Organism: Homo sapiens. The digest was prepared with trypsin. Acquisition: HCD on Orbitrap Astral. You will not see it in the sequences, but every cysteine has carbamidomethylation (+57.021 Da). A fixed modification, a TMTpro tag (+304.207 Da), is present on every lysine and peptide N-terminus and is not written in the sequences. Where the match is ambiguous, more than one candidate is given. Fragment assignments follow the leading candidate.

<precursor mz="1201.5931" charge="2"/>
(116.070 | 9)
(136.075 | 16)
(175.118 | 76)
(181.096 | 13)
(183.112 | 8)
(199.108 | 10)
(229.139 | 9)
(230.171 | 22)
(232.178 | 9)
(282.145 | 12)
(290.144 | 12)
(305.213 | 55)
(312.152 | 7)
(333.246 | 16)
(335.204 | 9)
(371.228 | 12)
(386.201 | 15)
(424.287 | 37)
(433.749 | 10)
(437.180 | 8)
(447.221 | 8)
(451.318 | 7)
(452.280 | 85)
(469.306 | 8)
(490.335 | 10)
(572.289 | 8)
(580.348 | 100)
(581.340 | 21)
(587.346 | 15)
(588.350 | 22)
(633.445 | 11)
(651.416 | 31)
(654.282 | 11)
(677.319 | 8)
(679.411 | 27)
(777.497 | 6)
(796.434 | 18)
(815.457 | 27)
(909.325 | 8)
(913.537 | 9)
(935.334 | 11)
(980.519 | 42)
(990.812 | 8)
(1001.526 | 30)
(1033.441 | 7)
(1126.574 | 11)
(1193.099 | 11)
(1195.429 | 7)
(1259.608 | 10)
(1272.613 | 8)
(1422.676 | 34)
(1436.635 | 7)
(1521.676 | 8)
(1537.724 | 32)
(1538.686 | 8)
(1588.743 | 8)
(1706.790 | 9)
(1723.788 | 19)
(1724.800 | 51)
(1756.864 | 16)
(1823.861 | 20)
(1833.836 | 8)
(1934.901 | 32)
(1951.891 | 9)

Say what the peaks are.
y1 +R = 175.118, y2 +D = 290.144, y5 +ALL = 587.346, y7 +VE = 815.457, y9 +GE = 1001.526, y11 +EE = 1259.608, y12 +Y = 1422.676, y13 +D = 1537.724, y14 +W = 1723.788, b1 +F = 452.280, b2 +Q = 580.348, b3 +V = 679.411, b5 +WD = 980.519, b7 +YE = 1272.613, y3-17 = 386.201, b6-17 = 1126.574, a1 = 424.287, a3 = 651.416, parent-17^2 = 1193.099, imm(Y) = 136.075, intact tag = 305.213

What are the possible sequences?
FQVWDYEEGEVEALLDR - confident

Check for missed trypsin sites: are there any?
It has none.

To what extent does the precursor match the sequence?
Referenced to the computed m/z of 1201.5954, the error is -1.9 ppm.